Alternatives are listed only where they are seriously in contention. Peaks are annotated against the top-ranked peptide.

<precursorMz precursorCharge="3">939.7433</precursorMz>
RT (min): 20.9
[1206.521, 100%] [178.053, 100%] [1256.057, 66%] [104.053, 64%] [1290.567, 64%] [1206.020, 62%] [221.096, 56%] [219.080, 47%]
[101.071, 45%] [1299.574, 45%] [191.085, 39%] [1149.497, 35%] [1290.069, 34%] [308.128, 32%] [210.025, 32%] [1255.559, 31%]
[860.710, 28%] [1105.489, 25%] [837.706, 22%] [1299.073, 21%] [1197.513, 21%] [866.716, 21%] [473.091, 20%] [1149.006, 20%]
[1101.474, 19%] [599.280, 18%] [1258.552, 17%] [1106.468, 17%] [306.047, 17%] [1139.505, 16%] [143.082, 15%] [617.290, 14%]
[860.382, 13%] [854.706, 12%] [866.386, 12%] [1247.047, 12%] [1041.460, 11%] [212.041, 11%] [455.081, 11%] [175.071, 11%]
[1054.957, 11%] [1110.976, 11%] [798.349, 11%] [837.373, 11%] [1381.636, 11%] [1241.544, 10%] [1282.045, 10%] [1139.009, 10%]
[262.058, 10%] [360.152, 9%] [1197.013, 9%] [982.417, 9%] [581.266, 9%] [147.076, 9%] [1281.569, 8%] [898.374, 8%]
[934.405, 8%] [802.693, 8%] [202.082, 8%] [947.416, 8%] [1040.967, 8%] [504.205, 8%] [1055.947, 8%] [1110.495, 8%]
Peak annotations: 221.096 = y2 +MA, 308.128 = y3 +S, 175.071 = b2 +SS, 360.152 = b4 +QG, 504.205 = b6 +GS, 617.290 = b7 +L, 1381.636 = b14, 1040.967 = b20 2+, 1105.489 = b21 2+ +E, 1149.006 = b22 2+ +S, 1206.020 = b23 2+ +N, 1255.559 = b24 2+ +V, 1299.073 = b25 2+ +S, 599.280 = b7-H2O, 1041.460 = b11-H2O, 1197.013 = b23-H2O 2+, 1197.513 = b23-NH3 2+, 1247.047 = b24-NH3 2+, 1290.069 = b25-H2O 2+, 1290.567 = b25-NH3 2+, 147.076 = a2, 202.082 = internal GGS, 101.071 = immonium Q, 104.053 = immonium M, 1149.497 = b22 2+ M+1, 1206.521 = b23 2+ M+1, 1256.057 = b24 2+ M+1, 1299.574 = b25 2+ M+1
Likeliest peptide: SSQGGSLPSEEKGHPQEESEESNVSMA
Reliability: 90%
PTMs: none
Elemental formula: C112H177N33O50S
Monoisotopic mass: 2816.2043 Da
Explained intensity: 58%
Bond coverage: 11 of 26
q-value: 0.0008
Protein: Secretogranin-1 (CHGB, P05060)
Residues: 293-319
Measured neutral mass: 2816.208 Da
Cleavage: one end was not made by the enzyme

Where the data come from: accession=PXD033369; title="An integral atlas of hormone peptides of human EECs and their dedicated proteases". The biological material was derived from Homo sapiens. The sample: genotype: wild type. Proteolysis: trypsin. Instrument of acquisition: Orbitrap Exploris 480.